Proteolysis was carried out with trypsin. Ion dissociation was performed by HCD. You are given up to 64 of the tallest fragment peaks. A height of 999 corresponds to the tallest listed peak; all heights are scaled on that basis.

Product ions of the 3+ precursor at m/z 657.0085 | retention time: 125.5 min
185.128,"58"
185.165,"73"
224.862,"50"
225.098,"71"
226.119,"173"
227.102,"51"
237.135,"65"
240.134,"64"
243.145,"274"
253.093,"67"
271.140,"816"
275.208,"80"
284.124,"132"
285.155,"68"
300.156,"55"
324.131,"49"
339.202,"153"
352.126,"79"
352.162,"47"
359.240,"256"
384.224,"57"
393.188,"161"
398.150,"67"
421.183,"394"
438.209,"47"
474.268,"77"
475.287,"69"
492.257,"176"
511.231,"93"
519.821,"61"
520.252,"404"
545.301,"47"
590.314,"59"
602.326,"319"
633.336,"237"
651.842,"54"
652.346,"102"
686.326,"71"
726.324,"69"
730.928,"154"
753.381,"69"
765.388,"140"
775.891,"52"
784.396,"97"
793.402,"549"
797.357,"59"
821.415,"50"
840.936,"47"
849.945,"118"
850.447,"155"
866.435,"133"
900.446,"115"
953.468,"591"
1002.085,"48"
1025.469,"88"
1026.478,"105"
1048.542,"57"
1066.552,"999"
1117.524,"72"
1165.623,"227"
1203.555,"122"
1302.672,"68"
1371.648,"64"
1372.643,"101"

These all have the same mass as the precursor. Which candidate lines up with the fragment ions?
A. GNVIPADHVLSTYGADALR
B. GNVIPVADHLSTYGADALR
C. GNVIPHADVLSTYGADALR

A fits best. Ion matches (b and y): 15 for A, 12 for B and 13 for C.

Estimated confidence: almost certain
Peak annotations:
185.128: internal AL
225.098: internal DH-CO
237.135: internal HV
243.145: a3
253.093: internal DH
271.140: b3
284.124: internal PAD
300.156: internal DAL
324.131: internal ADH
352.162: internal DHV
359.240: y3
384.224: b4
421.183: internal PADH
474.268: y4
520.252: internal PADHV
545.301: y5
602.326: y6
633.336: internal PADHVL
651.842: y12++
765.388: y7
784.396: y15-H2O++
793.402: y15++
840.936: y16-H2O++
849.945: y16++
850.447: y16++ 13C
866.435: y8
953.468: y9
1048.542: y10-H2O
1066.552: y10
1165.623: y11
1302.672: y12